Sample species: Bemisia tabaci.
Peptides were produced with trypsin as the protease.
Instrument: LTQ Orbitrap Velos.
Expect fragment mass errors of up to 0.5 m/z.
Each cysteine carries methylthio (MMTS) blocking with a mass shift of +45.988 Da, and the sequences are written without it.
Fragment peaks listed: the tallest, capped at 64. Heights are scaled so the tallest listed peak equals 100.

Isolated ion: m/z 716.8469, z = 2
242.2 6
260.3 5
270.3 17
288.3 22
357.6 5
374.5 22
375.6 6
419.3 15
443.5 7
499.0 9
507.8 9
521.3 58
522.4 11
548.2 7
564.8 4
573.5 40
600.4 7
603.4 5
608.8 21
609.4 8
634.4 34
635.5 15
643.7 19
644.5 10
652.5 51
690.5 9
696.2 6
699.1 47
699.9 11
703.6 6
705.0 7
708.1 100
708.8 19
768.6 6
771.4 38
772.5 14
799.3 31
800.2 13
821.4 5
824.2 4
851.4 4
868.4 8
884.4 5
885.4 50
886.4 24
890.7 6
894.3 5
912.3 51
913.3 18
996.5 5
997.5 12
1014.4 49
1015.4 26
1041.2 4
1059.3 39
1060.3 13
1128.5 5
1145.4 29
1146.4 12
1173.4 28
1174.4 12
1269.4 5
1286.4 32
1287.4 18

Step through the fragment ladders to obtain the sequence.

The 2+ precursor ion, m/z 716.8469, has neutral mass 1431.679 Da.

y-ion series, C-terminus onward, starting at 19.018 (water plus a proton):
y2 260.3: +241.3 = a gap that fits K/Q + L/I (order open)
y4 521.3: +261.0 = a gap that fits F + N, or M(+15.99) + N (order open)
y5 634.4: +113.1 = L/I
y6 771.4: +137.0 = H
y7 885.4: +114.0 = N
y8 1014.4: +129.0 = E
y9 1145.4: +131.0 = M
Last y -> MH+ (whole peptide): 287.3 = a gap that fits M + R, or T + W (order open)

b series read N-terminus first; origin at a proton (1.007):
b? 288.3: +287.3 = a gap that fits M + R, or T + W (order open)
b? 419.3: +131.0 = M
b? 548.2: +128.9 = E
b? 799.3: +251.1 = a gap that fits H + N (order open)
b? 912.3: +113.0 = L/I
b? 1059.3: +147.0 = F
b? 1173.4: +114.1 = N
b? 1286.4: +113.0 = L/I
MH+ less water exceeds the last b ion by 128.3, corresponding to K/Q

Reading, N- to C-terminus: {287.3}MENHLFNL(K/Q) (unresolved stretches are given as masses). Read L as L or I.

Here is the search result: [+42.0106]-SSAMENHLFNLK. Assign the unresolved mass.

287.3 = [+42.0106]-SSA (calculated 287.112)
The whole peptide comes to 1431.682 Da, against 1431.679 measured.

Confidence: 0.99
Peak identities: 242.2 y2-H2O | 260.3 y2 | 288.3 b3 | 419.3 b4 | 443.5 y7(2+) | 507.8 y8(2+) | 521.3 y4 | 522.4 y4 M+1 | 548.2 b5 | 573.5 y9(2+) | 608.8 y10(2+) | 634.4 y5 | 635.5 y5 M+1 | 652.5 y11(2+) | 708.1 precursor-H2O(2+) | 771.4 y6 | 772.5 y6 M+1 | 799.3 b7 | 800.2 b7 M+1 | 868.4 y7-NH3 | 884.4 a8 | 885.4 y7 | 886.4 y7 M+1 | 894.3 b8-H2O | 912.3 b8 | 913.3 b8 M+1 | 996.5 y8-H2O | 997.5 y8-NH3 | 1014.4 y8 | 1015.4 y8 M+1 | 1059.3 b9 | 1060.3 b9 M+1 | 1128.5 y9-NH3 | 1145.4 y9 | 1146.4 y9 M+1 | 1173.4 b10 | 1174.4 b10 M+1 | 1269.4 b11-NH3 | 1286.4 b11 | 1287.4 b11 M+1